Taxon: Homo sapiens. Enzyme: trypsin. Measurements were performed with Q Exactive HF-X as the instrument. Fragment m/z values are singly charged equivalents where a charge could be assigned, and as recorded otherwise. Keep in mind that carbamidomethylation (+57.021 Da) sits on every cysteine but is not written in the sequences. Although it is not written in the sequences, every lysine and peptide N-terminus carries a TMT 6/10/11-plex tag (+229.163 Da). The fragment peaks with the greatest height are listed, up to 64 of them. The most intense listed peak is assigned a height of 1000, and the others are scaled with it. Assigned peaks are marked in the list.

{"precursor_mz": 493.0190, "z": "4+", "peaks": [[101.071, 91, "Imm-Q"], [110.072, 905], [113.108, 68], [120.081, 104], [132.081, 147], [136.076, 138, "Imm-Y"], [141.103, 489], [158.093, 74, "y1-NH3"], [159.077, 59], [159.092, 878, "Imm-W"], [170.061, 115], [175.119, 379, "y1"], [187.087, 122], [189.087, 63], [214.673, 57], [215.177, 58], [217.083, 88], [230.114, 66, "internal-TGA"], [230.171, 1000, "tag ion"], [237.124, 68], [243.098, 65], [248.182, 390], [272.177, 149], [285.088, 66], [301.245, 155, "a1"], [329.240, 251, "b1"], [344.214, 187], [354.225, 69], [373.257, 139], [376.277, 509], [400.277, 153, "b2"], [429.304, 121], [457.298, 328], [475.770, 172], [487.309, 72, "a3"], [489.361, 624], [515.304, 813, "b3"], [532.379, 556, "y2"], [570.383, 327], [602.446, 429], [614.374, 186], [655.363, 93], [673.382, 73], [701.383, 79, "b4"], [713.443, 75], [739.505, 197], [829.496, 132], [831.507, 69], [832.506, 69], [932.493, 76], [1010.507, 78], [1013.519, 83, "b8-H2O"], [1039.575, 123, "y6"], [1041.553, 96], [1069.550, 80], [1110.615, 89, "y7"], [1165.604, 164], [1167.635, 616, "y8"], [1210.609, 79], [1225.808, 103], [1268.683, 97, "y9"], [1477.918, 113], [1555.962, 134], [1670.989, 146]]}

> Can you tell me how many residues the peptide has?
Its length is 13 residues.

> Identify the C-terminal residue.
Residue: arginine (R).

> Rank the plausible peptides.
#1 VADWTGATYQDKR (confidence 99%)